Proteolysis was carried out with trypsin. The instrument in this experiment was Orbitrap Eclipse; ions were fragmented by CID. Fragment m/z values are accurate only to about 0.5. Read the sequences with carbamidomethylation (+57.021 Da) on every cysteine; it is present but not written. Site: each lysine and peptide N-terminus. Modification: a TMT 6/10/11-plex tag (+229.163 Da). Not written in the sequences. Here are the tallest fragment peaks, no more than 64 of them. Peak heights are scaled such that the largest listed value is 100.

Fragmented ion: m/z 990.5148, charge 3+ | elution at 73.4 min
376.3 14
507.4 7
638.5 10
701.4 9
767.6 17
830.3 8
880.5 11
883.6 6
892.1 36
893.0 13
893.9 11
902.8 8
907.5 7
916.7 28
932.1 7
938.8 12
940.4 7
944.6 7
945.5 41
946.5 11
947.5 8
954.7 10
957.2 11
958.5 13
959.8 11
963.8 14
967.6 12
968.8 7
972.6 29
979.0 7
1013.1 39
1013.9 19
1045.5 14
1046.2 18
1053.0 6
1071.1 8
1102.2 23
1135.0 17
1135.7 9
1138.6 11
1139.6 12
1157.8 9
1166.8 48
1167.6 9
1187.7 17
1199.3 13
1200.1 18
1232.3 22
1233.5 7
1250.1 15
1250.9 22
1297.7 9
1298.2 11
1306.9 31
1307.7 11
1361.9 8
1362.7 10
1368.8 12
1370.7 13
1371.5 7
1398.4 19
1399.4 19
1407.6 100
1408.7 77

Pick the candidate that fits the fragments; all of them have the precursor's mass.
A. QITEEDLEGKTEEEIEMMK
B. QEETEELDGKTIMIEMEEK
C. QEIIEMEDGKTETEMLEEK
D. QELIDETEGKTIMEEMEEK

Answer: A

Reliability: very strong, 99%
Ion assignments:
376.3 → y_1
507.4 → y_2
638.5 → y_3
701.4 → b_4
767.6 → y_4
830.3 → b_5
880.5 → y_5
892.1 → y_11^2
907.5 → b_12-H2O^2
916.7 → b_12^2
945.5 → b_6
946.5 → b_6 isotope
1013.1 → y_13^2
1045.5 → b_14^2
1102.2 → b_15^2
1135.0 → y_15^2
1138.6 → y_7
1157.8 → b_16-H2O^2
1166.8 → b_16^2
1187.7 → b_8
1200.1 → y_16^2
1232.3 → b_17^2
1250.1 → y_17^2
1297.7 → b_18^2 or y_18-H2O^2
1306.9 → y_18^2
1368.8 → y_9